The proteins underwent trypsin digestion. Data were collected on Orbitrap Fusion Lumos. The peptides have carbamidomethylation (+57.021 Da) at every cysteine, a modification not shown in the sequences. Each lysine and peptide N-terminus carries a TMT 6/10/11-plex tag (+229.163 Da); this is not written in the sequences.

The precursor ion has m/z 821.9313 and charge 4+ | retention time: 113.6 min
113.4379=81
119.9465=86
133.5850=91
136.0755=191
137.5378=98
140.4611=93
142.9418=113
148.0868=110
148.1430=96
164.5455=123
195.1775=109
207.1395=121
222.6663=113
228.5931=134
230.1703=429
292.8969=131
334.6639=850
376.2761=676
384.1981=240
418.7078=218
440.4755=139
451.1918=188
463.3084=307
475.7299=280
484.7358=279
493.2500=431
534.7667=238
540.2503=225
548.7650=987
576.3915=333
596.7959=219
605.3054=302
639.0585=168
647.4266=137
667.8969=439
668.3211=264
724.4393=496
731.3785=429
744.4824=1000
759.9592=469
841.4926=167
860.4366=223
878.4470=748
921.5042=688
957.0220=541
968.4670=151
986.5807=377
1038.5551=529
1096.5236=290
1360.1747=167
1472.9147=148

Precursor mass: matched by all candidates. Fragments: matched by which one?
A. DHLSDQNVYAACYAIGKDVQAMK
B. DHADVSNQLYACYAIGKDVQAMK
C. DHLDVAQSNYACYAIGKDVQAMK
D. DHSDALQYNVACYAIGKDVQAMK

Option B.

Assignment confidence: 0.99
Interpreted peaks: 376.2761 = y1 +K | 667.8969 = y8²⁺ | 724.4393 = y9²⁺ +I | 759.9592 = y10²⁺ +A | 841.4926 = y11²⁺ +Y | 921.5042 = y12²⁺ +C | 957.0220 = y13²⁺ +A | 1038.5551 = y14²⁺ +Y | 668.3211 = b4 | 334.6639 = b4²⁺ | 384.1981 = b5²⁺ +V | 968.4670 = b7 +SN | 484.7358 = b7²⁺ | 1096.5236 = b8 +Q | 548.7650 = b8²⁺ | 605.3054 = b9²⁺ +L | 860.4366 = b19³⁺ | 418.7078 = b6-H2O²⁺ | 475.7299 = b7-H2O²⁺ | 540.2503 = b8-NH3²⁺ | 596.7959 = b9-NH3²⁺ | 136.0755 = imm. Y | 230.1703 = cleaved tag